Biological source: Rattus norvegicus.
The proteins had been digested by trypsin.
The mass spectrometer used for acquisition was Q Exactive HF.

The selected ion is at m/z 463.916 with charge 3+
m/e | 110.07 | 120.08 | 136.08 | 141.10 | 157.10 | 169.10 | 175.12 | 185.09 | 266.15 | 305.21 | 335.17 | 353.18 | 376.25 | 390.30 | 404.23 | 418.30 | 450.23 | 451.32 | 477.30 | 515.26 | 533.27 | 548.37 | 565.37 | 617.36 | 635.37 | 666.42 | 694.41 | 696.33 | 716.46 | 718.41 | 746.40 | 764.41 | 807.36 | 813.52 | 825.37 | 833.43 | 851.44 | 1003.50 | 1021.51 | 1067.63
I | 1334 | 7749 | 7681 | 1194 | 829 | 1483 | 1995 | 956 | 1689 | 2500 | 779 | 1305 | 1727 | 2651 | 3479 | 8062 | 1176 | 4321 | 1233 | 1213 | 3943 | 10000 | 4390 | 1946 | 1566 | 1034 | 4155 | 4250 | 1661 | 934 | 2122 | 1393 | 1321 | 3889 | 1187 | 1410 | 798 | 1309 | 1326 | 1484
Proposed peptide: [+304.2071]-IFEYETQR (0.99)
Modifications: a TMTpro tag on the N-terminus
Molecular formula: C57[13C]7H97N13[15N]2O19
Explained intensity: 54%
Bonds covered: 6 of 7
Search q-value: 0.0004
Protein match: Emerin (Emd, Q63190)
Organism: Rattus norvegicus
Ions assigned: 120.08: imm. F; 136.08: imm. Y; 175.12: y1; 305.21: tag ion; 390.30: a1; 404.23: y3; 418.30: b1; 515.26: y4-H2O; 533.27: y4; 565.37: b2; 666.42: a3; 694.41: b3; 696.33: y5; 807.36: y6-H2O; 825.37: y6